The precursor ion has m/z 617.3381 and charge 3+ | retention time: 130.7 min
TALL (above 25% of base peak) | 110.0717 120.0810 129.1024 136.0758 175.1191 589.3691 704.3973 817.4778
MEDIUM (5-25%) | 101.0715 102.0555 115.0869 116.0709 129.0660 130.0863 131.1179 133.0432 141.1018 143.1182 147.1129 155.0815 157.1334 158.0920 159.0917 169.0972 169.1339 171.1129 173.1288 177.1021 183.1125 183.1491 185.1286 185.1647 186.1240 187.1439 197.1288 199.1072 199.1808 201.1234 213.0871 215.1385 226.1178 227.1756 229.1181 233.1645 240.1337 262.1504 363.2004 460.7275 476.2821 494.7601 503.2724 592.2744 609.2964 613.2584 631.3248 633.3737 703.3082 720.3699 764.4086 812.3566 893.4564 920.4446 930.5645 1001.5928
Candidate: KGFGSDKEAILDIITSR
ID confidence: 0.99
Modified residues: none
Calculated monoisotopic mass: 1848.9945 Da
Mass error: -1.1 ppm
Protein match: Annexin A6 (ANXA6, P08133)
Peaks accounted for:
- immonium E, 102.0555
- immonium F, 120.0810
- y1-NH3, 158.0920
- b2-NH3, 169.0972
- y1, 175.1191
- b2, 186.1240
- y2, 262.1504
- y3, 363.2004
- b9++, 460.7275
- y4, 476.2821
- y5, 589.3691
- b6, 592.2744
- b12++, 631.3248
- y6, 704.3973
- b7, 720.3699
- y7, 817.4778
- b9, 920.4446
- y8, 930.5645
- y9, 1001.5928

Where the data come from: Taxonomy: Homo sapiens. Recorded for this sample: material: primary fibroblasts; treatment: interleukin 1-beta; extract: cytoplasmic fraction; method: Q Exactive, data-dependent, label-free. The data were collected using HCD fragmentation.